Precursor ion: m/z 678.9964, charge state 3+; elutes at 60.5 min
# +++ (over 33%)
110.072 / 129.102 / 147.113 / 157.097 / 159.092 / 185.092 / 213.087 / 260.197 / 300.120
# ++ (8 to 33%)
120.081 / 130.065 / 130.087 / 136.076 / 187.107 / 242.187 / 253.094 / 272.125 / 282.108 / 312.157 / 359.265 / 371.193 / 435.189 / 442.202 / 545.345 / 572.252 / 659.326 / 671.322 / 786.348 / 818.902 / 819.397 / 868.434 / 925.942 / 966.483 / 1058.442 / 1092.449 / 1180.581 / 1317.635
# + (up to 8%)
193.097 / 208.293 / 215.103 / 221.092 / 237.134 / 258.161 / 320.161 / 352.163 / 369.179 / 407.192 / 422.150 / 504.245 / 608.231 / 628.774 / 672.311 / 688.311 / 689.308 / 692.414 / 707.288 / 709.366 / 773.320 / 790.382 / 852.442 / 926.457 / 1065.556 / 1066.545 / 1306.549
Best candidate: SPDVGYVHDVNC[+57.0215]FWVIK (confidence 0.99)
Modifications: carbamidomethylation on C12 | Matched intensity: 84% | Protein match: Cubilin (CUBN, O60494) | Protein positions: 489-505 | Organism: Homo sapiens | Stretches of unproven order: S1-P2, Y6-V7
Labelled peaks: 300.12 b3; 157.10 a2; 213.09 int(PD); 110.07 immonium H; 159.09 immonium W; 185.09 b2; 147.11 y1; 260.20 y2; 129.10 y1-H2O; 187.11 int(DV-CO); 130.09 y1-NH3; 659.33 y10 2+; 120.08 immonium F; 136.08 immonium Y; 1180.58 y9; 819.40 y13 2+ isotope; 1317.64 y10; 359.27 y3; 966.48 y7; 282.11 b3-H2O; 272.13 a3; 253.09 int(HD); 818.90 y13 2+; 545.35 y4; 435.19 int(DVGY); 925.94 y15 2+; 868.43 y14 2+; 312.16 int(PDV); 242.19 y2-H2O; 320.16 int(VGY); 608.23 int(NC[+57.0215]FW); 352.16 int(VHD); 193.10 int(GY-CO); 1065.56 y8; 237.13 int(VH); 215.10 int(DV); 692.41 y5; 852.44 y6; 221.09 int(GY); 422.15 int(NC[+57.0215]F); 369.18 int(PDVG); 790.38 y12 2+

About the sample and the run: The sample was sourced from Homo sapiens. Sample conditions: run type: fraction series; material: kidney cortex biopsy, pooled; fraction: gel slice 01. Proteins were proteolysed with trypsin. These spectra were measured on Q Exactive HF.